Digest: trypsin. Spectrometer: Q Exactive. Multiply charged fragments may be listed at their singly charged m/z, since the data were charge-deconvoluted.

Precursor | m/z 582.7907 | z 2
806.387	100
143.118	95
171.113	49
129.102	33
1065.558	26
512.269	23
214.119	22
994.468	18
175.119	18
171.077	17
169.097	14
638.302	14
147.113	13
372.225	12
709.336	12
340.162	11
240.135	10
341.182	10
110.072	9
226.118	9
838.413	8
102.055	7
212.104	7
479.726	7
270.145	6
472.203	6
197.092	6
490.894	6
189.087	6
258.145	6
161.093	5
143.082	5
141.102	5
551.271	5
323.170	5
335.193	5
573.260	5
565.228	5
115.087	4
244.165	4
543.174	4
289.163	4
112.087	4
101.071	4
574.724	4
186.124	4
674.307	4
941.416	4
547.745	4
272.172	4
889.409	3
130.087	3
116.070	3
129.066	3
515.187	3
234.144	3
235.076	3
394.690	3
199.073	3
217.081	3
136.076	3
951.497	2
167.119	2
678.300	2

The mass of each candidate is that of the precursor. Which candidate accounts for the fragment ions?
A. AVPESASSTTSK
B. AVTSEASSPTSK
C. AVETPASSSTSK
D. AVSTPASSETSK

D
Totals of matched b and y ions: 5 for A, 6 for B, 5 for C and 10 for D.

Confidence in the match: very strong, 99%
Peaks accounted for: {"806.39": "y(8)", "143.12": "a(2)", "171.11": "b(2)", "129.10": "y(1)-H2O", "994.47": "y(10)", "171.08": "int(ST-H2O)", "169.10": "int(PA)", "638.30": "y(6)", "147.11": "y(1)", "709.34": "y(7)", "240.14": "b(3)-H2O", "341.18": "b(4)-H2O", "102.06": "immonium E", "270.15": "int(TPA)", "472.20": "int(PASSE)", "189.09": "int(ST)", "258.15": "b(3)", "161.09": "int(ST-CO)", "141.10": "int(PA-CO)", "551.27": "y(5)", "335.19": "y(3)", "130.09": "y(1)-NH3", "234.14": "y(2)", "394.69": "y(8)-H2O^2", "199.07": "int(SE-H2O)", "217.08": "int(SE)"}